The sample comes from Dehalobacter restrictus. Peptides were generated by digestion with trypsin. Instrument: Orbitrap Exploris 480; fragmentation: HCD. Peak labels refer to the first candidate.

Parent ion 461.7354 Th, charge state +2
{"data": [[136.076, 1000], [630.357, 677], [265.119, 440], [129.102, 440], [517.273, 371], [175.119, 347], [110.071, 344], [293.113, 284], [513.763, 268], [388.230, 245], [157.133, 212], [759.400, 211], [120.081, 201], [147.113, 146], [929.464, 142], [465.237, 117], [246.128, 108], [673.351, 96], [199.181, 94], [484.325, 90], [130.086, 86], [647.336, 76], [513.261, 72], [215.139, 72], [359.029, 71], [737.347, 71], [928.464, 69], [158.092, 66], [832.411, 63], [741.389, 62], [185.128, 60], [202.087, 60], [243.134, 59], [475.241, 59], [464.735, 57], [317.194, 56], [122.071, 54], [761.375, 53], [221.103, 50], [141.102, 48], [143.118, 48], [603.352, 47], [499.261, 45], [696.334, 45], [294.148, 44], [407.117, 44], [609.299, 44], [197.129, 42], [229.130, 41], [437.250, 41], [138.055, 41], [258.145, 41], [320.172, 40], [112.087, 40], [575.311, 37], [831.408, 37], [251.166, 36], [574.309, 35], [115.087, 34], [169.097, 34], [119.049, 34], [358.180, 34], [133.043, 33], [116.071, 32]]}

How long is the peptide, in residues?
Residues: 8.

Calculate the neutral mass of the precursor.
Multiplying (m/z − 1.00728) by 2 gives a neutral mass of 921.456 Da.

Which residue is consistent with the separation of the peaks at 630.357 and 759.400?
Difference 129.043, in line with glutamate (E) (residue mass 129.043).

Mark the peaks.
immonium R-NH3 (112.087), immonium Y (136.076), y1-NH3 (158.092), y1 (175.119), int. EI-CO (215.139), y2-NH3 (229.130), int. EI (243.134), a2 (265.119), b2 (293.113), y3 (317.194), y4 (388.230), y5-H2O (499.261), y5 (517.273), y6 (630.357), y7-H2O (741.389), y7 (759.400)

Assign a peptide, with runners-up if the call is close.
YEIEAAAR (almost certain, 99%)
Apparently also in the isolation window: IIKPPAGEVYHR (3+, m/z 460.60): y3 (475.241), y4 (574.309), y7 (831.408), y8 (928.464)